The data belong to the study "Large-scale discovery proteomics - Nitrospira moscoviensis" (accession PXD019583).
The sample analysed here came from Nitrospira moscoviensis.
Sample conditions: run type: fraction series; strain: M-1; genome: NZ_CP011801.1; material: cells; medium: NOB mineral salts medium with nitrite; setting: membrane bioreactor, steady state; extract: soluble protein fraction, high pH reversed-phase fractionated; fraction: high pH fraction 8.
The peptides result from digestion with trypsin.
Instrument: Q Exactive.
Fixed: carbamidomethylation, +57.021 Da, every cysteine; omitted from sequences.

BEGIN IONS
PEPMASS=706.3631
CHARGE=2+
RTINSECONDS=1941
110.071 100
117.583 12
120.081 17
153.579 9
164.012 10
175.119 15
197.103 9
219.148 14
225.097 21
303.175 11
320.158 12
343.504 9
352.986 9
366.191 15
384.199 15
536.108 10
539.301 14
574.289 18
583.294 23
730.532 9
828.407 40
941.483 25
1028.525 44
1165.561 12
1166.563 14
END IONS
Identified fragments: y1+ (175.12) | y3+ (303.18) | y5+ (539.30) | y8+ (828.41) | y9+ (941.48) | y10+ (1028.53) | y11++ (583.29) | b3+ (384.20) | y11-H2O++ (574.29) | b3-H2O+ (366.19) | a2+ (219.15) | internal HS-CO (197.10) | internal HS (225.10) | imm. H (110.07) | imm. F (120.08)
Assignment: FVHSLGTMHVAGR - near certain
Mods: none; Intensity explained: 78%; Bonds covered: 7 of 12; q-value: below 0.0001; Source protein: HD/PDEase domain-containing protein (NITMOv2_3545, A0A0K2GH56); Protein positions: 74-86; Observed mass: 1410.712 Da; Order not shown by the fragments: F1-V2, G6-M8, H9-V10, A11-G12